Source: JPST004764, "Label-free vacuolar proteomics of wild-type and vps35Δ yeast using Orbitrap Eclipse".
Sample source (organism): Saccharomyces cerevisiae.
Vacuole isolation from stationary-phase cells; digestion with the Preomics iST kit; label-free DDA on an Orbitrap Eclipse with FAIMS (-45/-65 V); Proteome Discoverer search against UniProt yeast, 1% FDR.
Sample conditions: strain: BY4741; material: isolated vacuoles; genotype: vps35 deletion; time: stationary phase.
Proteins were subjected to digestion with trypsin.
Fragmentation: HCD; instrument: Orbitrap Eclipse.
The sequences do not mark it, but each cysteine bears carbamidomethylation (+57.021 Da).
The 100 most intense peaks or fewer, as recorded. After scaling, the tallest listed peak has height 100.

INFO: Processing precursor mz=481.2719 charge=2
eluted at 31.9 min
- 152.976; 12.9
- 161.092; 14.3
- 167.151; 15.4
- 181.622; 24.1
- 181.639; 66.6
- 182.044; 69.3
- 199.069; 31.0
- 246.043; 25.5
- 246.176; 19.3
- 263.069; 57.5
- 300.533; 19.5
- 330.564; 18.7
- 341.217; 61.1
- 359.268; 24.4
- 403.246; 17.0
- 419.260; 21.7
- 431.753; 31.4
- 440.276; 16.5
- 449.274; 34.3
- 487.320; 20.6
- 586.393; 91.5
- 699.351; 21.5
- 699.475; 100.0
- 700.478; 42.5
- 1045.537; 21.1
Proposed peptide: DM[+15.9949]IVQLVK
Match confidence: high, 99%
Formula: C42H76N10O13S | Mass error: -2.2 ppm | Bonds covered: 5 of 7 | From protein: Protein disulfide-isomerase EUG1 (EUG1, P32474) | Protein positions: 346-353 | Protein's organism: Saccharomyces cerevisiae | Neutral mass: 960.529 Da
Interpreted peaks:
mz,ion
246.18,y2 +VK
359.27,y3 +L
487.32,y4 +Q
586.39,y5 +V
699.48,y6 +I
263.07,b2 +DM[+15.9949]
199.07,b2-CH4SO
699.35,b6-NH3
449.27,p-CH4SO++
341.22,IVQ internal
700.48,y6 isotope